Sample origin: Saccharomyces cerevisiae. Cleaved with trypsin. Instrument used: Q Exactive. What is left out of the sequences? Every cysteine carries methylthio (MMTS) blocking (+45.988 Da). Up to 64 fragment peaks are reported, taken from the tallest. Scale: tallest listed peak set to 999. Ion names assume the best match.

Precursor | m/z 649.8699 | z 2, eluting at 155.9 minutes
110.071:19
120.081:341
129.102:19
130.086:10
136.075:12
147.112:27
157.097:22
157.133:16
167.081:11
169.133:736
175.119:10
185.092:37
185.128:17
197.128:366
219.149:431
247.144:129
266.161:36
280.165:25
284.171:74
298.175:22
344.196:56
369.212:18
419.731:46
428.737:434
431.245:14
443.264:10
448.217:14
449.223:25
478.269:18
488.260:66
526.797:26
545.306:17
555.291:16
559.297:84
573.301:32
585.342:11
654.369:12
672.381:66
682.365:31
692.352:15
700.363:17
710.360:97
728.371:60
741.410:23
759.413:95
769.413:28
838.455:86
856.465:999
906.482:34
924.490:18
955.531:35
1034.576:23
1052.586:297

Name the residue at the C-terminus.
The residue is lysine (K).

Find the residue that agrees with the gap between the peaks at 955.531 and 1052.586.
The step is 97.055; proline (P) has residue mass 97.053 and matches it.

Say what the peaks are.
| m/z | ion |
|---|---|
| 147.112 | y1 +K |
| 284.171 | y2 +H |
| 488.260 | y4 +GF |
| 559.297 | y5 +A |
| 672.381 | y6 +L |
| 759.413 | y7 +S |
| 856.465 | y8 +P |
| 428.737 | y8++ |
| 955.531 | y9 +V |
| 478.269 | y9++ |
| 1052.586 | y10 +P |
| 526.797 | y10++ |
| 247.144 | b2 +FV |
| 344.196 | b3 +P |
| 443.264 | b4 +V |
| 129.102 | y1-H2O |
| 130.086 | y1-NH3 |
| 266.161 | y2-H2O |
| 741.410 | y7-H2O |
| 838.455 | y8-H2O |
| 419.731 | y8-H2O++ |
| 1034.576 | y10-H2O |
| 219.149 | a2 |
| 157.097 | internal PS-CO |
| 157.133 | internal LA-CO |
| 167.081 | internal PS-H2O |
| 169.133 | internal VP-CO |
| 185.092 | internal PS |
| 185.128 | internal LA |
| 197.128 | internal VP |
| 280.165 | internal PSL-H2O |
| 298.175 | internal PSL |
| 369.212 | internal PSLA |
| 573.301 | internal PSLAGF |
| 110.071 | imm(H) |
| 120.081 | imm(F) |

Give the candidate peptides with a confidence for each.
- FVPVPSLAGFHK: 0.99

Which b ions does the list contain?
b2, b3 and b4.